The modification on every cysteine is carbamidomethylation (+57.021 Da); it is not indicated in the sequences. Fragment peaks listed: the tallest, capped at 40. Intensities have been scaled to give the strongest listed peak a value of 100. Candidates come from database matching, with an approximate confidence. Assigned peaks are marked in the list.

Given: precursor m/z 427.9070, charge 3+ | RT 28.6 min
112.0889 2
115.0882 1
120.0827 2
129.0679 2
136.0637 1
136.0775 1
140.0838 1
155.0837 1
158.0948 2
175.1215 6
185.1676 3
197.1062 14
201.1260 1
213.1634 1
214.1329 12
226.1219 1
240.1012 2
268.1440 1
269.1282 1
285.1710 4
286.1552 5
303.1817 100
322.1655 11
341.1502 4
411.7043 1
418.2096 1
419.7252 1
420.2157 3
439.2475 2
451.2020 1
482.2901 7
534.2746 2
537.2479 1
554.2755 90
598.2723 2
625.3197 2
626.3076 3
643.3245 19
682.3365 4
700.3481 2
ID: no confident match

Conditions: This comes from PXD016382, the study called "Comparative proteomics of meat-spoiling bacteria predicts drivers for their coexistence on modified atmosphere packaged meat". Experimental condition: material: bacterial cells; medium: meat simulation medium; time: exponential growth phase. Digest: trypsin. Fragmentation: HCD; instrument: Q Exactive HF-X.